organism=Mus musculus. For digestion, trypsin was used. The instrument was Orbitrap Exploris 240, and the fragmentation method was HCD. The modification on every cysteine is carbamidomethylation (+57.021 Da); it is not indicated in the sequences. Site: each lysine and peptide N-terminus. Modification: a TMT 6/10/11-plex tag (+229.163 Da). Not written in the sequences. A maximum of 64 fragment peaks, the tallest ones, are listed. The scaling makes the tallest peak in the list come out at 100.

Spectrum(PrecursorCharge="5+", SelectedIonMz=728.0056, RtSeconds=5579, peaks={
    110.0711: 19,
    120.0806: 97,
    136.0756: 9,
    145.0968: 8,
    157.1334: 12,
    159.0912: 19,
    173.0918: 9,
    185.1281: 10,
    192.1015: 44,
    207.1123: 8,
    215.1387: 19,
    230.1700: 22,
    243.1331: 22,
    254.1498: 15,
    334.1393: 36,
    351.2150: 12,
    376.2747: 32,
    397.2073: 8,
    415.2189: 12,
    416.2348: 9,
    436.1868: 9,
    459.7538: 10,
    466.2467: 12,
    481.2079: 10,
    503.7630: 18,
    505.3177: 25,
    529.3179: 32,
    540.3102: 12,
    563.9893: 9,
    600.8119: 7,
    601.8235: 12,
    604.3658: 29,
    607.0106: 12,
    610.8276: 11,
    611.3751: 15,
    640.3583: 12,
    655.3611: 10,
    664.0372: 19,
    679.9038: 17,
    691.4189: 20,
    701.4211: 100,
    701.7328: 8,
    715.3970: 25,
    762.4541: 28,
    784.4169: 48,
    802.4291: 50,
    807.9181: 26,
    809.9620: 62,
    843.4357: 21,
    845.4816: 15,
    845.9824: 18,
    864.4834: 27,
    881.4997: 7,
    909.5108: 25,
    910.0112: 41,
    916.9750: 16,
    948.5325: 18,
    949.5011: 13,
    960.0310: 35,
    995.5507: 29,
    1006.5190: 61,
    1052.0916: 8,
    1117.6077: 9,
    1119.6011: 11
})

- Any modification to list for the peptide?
  Negative.

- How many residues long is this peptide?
  It has 27 residues.

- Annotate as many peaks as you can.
  376.27 y1 +K | 604.37 y3 +PM | 701.42 y4 +P | 351.22 y4++ | 864.48 y5 +Y | 611.38 y6++ +K | 679.90 y7++ +H | 809.96 y9++ +PY | 540.31 y9+++ | 845.48 y10++ +A | 563.99 y10+++ | 909.51 y12++ +GA | 960.03 y13++ +T | 640.36 y13+++ | 995.55 y14++ +A | 664.04 y14+++ | 1052.09 y15++ +L | 701.73 y15+++ | 416.23 b2 +AD | 529.32 b3 +I | 715.40 b4 +W | 802.43 b5 +S | 949.50 b6 +F | 1006.52 b7 +G | 1119.60 b8 +I | 784.42 b5-H2O | 145.10 int TA-CO | 157.13 int AI-CO | 173.09 int TA | 185.13 int AI | 215.14 int IT | 243.13 int IE | 415.22 int TAIE | 110.07 Imm-H | 120.08 Imm-F | 136.08 Imm-Y | 159.09 Imm-W | 230.17 cleaved tag | 845.98 y10++ M+1 | 910.01 y12++ M+1

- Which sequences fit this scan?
  ADIWSFGITAIELATGAAPYHKYPPMK (prob. 99%)

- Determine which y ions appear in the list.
  y1, y3, y4, y5, y6, y7, y9, y10, y12, y13, y14 and y15.

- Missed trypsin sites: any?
  Yes, 1: after K22.

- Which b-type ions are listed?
  b2, b3, b4, b5, b6, b7 and b8.